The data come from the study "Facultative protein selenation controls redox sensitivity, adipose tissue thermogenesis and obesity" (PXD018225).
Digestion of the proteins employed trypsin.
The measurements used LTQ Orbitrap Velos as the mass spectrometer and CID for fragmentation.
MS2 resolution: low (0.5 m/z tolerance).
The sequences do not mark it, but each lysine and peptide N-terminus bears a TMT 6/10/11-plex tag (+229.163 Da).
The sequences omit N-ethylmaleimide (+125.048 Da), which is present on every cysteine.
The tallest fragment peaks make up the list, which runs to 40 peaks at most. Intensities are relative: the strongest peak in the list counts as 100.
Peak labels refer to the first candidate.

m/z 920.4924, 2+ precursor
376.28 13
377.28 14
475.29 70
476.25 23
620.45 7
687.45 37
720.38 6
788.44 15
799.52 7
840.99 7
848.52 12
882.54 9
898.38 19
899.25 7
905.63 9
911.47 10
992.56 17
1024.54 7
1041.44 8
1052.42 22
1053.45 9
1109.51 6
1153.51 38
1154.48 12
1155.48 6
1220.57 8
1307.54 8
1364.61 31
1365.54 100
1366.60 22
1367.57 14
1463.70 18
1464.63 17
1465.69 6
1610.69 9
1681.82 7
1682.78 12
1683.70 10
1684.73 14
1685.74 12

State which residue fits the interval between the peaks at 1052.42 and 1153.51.
With a residue mass of 101.05, threonine (T) matches the gap of 101.09.

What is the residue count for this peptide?
It contains 12 residues.

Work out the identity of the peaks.
y1 376.28
b1 377.28
y2 475.29
b2 476.25
b4 620.45
y4 687.45
y5 788.44
b5 848.52
prec-H2O++ 911.47
y7 992.56
a7 1024.54
b7 1052.42
b7 M+1 1053.45
b8 1153.51
b8 M+1 1154.48
y8 1220.57
y9 1307.54
y10 1364.61
b10 1365.54
b10 M+1 1366.60
y11 1463.70

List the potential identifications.
1. FVGSCGFTPDVK: 0.99

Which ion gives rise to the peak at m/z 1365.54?
Ion b10 is the peak at m/z 1365.54: the first 10 residues (FVGSCGFTPD), charge 1+.

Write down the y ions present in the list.
y1, y2, y4, y5, y7, y8, y9, y10 and y11.